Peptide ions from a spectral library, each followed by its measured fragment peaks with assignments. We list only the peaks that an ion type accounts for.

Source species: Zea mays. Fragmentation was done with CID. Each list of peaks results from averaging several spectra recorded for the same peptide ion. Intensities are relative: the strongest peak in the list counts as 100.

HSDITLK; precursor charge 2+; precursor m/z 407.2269
(197.100, 2) <a2>
(225.094, 15) <b2>
(242.182, 2) <y2-H2O>
(260.192, 13) <y2>
(298.134, 2) <SDI-H2O internal>
(312.149, 5) <DIT-H2O internal>
(316.144, 8) <SDI internal>
(322.108, 15) <b3-H2O>
(330.159, 5) <DIT internal>
(340.119, 76) <b3>
(343.228, 2) <y3-H2O>
(361.238, 15) <y3>
(398.215, 7) <precursor-H2O(2+)>
(417.191, 20) <SDIT internal>
(425.207, 41) <a4>
(435.191, 11) <b4-H2O>
(443.242, 2) <DITL internal>
(453.202, 77) <b4>
(456.311, 2) <y4-H2O>
(474.320, 9) <y4>
(526.253, 15) <a5>
(536.238, 100) <b5-H2O>
(554.248, 54) <b5>
(589.346, 10) <y5>
(639.337, 11) <a6>
(649.320, 12) <b6-H2O>
(658.368, 6) <y6-H2O>
(667.331, 10) <b6>
(676.377, 42) <y6>
Posterior probability: 99%

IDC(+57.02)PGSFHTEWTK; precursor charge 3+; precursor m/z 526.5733
(276.060, 8) <DC(+57.02) internal>
(389.143, 8) <b3>
(434.231, 10) <y3>
(450.530, 6) <y11(3+)>
(518.239, 5) <y8(2+)>
(546.750, 16) <y9(2+)>
(563.273, 9) <y4>
(586.273, 15) <y10-H2O(2+)>
(595.276, 100) <y10(2+)>
(664.321, 22) <y5>
(666.287, 13) <y11-H2O(2+)>
(666.781, 18) <y11-NH3(2+)>
(675.290, 42) <y11(2+)>
(723.798, 10) <y12-H2O(2+)>
(732.802, 36) <y12(2+)>
(733.313, 39) <y12(2+)+i>
(801.376, 23) <y6>
(948.446, 12) <y7>
(1035.477, 8) <y8>
(1092.495, 15) <y9>
(1189.548, 23) <y10>
Posterior probability: 99%